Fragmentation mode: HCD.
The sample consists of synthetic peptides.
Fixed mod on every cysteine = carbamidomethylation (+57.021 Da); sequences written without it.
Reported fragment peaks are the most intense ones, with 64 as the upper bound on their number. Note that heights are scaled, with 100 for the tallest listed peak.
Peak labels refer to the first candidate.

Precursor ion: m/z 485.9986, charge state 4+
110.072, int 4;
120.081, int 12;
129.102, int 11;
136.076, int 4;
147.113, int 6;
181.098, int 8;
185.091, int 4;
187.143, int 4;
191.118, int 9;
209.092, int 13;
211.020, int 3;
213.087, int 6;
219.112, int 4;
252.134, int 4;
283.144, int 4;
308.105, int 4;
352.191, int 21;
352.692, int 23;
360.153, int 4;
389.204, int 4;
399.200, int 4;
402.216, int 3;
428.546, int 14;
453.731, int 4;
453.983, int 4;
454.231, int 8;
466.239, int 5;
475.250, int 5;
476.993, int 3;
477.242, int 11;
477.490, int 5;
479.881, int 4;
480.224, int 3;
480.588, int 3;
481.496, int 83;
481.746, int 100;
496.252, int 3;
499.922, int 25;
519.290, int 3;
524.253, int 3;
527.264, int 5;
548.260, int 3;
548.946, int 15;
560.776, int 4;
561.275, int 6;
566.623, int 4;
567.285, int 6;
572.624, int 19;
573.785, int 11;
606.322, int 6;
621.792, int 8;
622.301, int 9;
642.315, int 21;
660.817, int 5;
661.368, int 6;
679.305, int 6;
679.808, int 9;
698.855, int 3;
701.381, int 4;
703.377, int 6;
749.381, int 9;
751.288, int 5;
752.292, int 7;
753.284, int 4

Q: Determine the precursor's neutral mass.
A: 1939.965 Da, from (m/z − 1.00728) × 4.

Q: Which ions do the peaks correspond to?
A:
- 481.746: parent-NH3^4
- 481.496: parent-H2O^4
- 499.922: y13^3
- 642.315: y11^2
- 572.624: y15^3
- 548.946: y14^3
- 428.546: y11^3
- 209.092: b2-NH3
- 120.081: immonium F
- 129.102: y1-H2O
- 573.785: y10^2
- 749.381: y13^2
- 191.118: internal-AF-CO
- 454.231: y16^4 M+1
- 147.113: y1
- 660.817: b12-H2O^2
- 466.239: y12^3
- 475.250: y4
- 527.264: b5-H2O
- 110.072: immonium H
- 389.204: b7-H2O^2
- 453.983: y16^4
- 560.776: b10-H2O^2
- 219.112: internal-AF
- 698.855: y12^2
- 402.216: y7^2
- 496.252: b9-H2O^2
- 524.253: y9^2

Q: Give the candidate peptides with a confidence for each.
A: QPAFTIHVDEAEKEAQK
Certainty: 0.99
Competing matches: n/a